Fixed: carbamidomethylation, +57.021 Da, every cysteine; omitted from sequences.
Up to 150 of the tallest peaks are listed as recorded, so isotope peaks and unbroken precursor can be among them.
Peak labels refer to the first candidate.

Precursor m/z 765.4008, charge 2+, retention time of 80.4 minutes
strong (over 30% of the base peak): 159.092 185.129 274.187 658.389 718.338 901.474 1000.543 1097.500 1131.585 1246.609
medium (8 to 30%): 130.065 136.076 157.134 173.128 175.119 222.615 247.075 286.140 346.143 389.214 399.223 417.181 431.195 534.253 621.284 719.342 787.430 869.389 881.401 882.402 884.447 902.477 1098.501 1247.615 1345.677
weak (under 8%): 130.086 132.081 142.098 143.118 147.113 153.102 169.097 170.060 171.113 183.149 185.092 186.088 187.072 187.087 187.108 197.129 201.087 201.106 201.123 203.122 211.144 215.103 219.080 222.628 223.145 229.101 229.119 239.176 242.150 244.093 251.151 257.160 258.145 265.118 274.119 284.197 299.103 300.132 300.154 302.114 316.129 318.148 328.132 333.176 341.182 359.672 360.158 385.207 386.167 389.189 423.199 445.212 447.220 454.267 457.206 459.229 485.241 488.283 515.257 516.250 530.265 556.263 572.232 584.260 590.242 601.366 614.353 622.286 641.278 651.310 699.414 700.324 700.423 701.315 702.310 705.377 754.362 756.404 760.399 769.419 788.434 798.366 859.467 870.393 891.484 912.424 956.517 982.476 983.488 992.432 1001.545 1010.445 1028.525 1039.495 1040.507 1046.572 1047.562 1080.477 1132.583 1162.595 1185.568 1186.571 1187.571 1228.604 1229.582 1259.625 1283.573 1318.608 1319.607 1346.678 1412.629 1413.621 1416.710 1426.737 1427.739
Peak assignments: y1 at 175.12, y2 at 274.19, y3 at 389.21, y4 at 488.28, y5 at 601.37, y6 at 658.39, y7 at 787.43, y8 at 901.47, y9 at 1000.54, y10 at 1131.59, y11 at 1246.61, y12 at 1345.68, y13 at 1416.71, b2 at 185.13, b3 at 284.20, b4 at 399.22, b5 at 530.27, y2-17 at 257.16, y7-18 at 769.42, y8-17 at 884.45, y11-18 at 1228.60, y11-17 at 1229.58, a2 at 157.13, p-18^2 at 756.40, AV-28 internal at 143.12, AV internal at 171.11, EG internal at 187.07, VD-28 internal at 187.11, VD internal at 215.10, DM-28 internal at 219.08, NE internal at 244.09, DM internal at 247.08, AVD internal at 286.14, EGL internal at 300.15, VDM internal at 346.14, GLVD internal at 385.21, AVDM internal at 417.18, VDMV internal at 445.21, y7 isotope at 788.43, y8 isotope at 902.48, y9 isotope at 1001.55, y10 isotope at 1132.58, y11 isotope at 1247.62, y12 isotope at 1346.68
Candidate sequences:
- IAVDMVNEGLVDVR | very strong, 99%
Modifications: none
Molecular formula: C65H112N18O22S
Calculated mass: 1528.7919 Da
Mass error: -3.2 ppm
Cleavages seen: 13 of 13
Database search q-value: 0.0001
From protein: Pyruvate, phosphate dikinase (KK1_004445, A0A151STM8)
Species: Cajanus cajan
Precursor neutral mass: 1528.787 Da

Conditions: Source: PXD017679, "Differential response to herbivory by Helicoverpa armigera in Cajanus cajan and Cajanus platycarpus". Sample source (organism): Cajanus cajan. Sample conditions: material: leaf. Protease: trypsin. Mass spectrometer used: Q Exactive HF.